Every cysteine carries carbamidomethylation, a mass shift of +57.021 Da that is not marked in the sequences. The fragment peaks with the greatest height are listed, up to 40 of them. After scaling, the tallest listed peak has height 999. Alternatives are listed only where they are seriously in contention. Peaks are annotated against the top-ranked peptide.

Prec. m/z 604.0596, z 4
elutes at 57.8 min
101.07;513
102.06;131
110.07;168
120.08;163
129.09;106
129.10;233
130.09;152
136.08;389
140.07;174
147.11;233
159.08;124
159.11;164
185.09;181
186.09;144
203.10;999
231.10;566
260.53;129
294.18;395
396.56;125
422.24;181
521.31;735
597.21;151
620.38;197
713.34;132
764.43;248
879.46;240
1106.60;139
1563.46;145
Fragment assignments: 147.11 = y1 +K, 294.18 = y2 +F, 422.24 = y3 +Q, 521.31 = y4 +V, 620.38 = y5 +V, 764.43 = y7 +GS, 879.46 = y8 +D, 231.10 = b2 +TE, 129.10 = y1-H2O, 130.09 = y1-NH3, 203.10 = a2, 186.09 = internal-GQ, 101.07 = imm. Q, 102.06 = imm. E, 110.07 = imm. H, 120.08 = imm. F
Ranked matches: {"TENNDHINLKVAGQDGSVVQFK": 0.75}
Precursor neutral mass: 2412.209 Da

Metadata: The biological source of the sample is Homo sapiens. The study develops a proteomic method to map SUMO2 modification sites on a proteome-wide scale. Human cells expressing 6His-tagged SUMO2 with a T90K mutation were used; SUMO2-conjugated proteins were purified and digested, and diGly-lysine remnant peptides were immunoprecipitated and analysed by LC-MS/MS, with heat shock among the conditions. Sample details: material: cells; method: Q Exactive LC-MS/MS. Method used for fragmentation: HCD.